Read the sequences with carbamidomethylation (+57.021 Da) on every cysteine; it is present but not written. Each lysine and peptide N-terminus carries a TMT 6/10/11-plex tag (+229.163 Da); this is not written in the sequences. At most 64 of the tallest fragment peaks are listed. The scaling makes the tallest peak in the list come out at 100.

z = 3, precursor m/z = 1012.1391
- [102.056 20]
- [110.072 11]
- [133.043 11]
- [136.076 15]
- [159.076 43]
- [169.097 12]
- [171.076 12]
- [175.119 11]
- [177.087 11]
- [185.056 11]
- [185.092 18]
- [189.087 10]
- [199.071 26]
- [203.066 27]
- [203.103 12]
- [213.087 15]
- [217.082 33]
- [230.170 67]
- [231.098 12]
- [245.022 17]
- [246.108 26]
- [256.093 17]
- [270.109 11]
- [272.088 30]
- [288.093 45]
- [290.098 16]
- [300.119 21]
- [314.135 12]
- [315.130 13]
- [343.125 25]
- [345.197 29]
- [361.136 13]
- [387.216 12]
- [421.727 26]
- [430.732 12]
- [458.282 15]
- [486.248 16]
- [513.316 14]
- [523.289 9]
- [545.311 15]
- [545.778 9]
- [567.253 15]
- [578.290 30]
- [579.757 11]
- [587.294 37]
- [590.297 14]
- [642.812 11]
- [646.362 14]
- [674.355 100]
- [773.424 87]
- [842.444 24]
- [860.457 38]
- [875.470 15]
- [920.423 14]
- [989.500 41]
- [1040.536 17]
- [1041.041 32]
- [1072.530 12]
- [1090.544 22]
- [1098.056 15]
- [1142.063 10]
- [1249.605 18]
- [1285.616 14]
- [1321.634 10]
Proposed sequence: DLSEVSETTESTDVKDSSEASDSAS
Probability: 0.99
Mods: only the fixed ones
Monoisotopic mass: 3033.4039 Da
Error: -2.8 ppm
Share of listed intensity explained: 51%
Protein: N-alpha-acetyltransferase 10 (Naa10, Q9QY36)
Order not shown by the fragments: T9-K15, S17-E19, A20-S23, A24-S25
Annotated peaks: 674.355 b4; 773.424 b5; 230.170 tag ion; 159.076 y2-H2O; 989.500 b7; 860.457 b6; 1041.041 b15++ isotope; 272.088 int(DSS-H2O); 345.197 b1; 246.108 y3-H2O; 842.444 b6-H2O; 1090.544 b8; 102.056 imm(E); 1249.605 b19++; 1040.536 b15++; 290.098 int(DSS); 458.282 b2; 545.311 b3; 1098.056 b16++; 646.362 a4; 361.136 y4-H2O; 1072.530 b8-H2O; 177.087 y2

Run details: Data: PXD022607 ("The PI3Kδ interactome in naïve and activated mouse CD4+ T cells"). The sample material stems from Mus musculus. The sample: material: CD4+ T cell blasts; extract: streptavidin affinity purification; mixed: p110δ-AviTag vs control pull-down, unstimulated vs TCR-stimulated. Peptides were generated by digestion with trypsin. Fragment spectra were generated by HCD and measured on Q Exactive Plus.